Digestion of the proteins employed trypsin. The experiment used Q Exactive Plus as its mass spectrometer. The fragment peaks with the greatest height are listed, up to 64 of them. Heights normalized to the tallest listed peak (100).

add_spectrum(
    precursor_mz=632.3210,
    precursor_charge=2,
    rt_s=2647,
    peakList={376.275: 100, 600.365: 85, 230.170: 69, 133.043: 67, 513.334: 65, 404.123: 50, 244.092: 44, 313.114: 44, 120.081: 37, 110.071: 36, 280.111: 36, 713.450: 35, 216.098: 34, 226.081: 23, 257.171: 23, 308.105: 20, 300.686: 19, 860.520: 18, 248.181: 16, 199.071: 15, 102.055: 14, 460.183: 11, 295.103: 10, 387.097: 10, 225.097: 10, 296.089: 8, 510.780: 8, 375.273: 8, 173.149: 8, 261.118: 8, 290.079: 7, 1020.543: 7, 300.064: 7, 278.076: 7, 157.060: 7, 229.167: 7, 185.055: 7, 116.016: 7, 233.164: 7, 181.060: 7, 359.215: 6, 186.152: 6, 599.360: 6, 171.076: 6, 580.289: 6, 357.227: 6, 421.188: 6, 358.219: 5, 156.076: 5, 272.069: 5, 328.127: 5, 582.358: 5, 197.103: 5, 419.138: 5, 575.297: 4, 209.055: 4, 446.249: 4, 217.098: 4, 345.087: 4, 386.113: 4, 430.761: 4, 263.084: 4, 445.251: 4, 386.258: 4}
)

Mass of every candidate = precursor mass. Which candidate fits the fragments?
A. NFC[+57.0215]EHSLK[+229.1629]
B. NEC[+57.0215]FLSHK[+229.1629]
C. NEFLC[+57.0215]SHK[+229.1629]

B, i.e. NEC[+57.0215]FLSHK[+229.1629]. b and y ions with a match: 4 for A, 12 for B and 7 for C.

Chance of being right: 99%
Peak identities: {"376.275": "y1", "513.334": "y2", "600.365": "y3", "713.450": "y4", "357.227": "y4^2", "860.520": "y5", "430.761": "y5^2", "1020.543": "y6", "510.780": "y6^2", "575.297": "y7^2", "244.092": "b2", "404.123": "b3", "582.358": "y3-H2O", "226.081": "b2-H2O", "386.113": "b3-H2O", "387.097": "b3-NH3", "216.098": "a2", "197.103": "internal SH-CO", "225.097": "internal SH", "272.069": "internal EC[+57.0215]-H2O", "280.111": "internal C[+57.0215]F-CO", "290.079": "internal EC[+57.0215]", "308.105": "internal C[+57.0215]F", "421.188": "internal C[+57.0215]FL", "102.055": "Imm-E", "110.071": "Imm-H", "120.081": "Imm-F", "133.043": "Imm-C(cam)", "230.170": "intact tag"}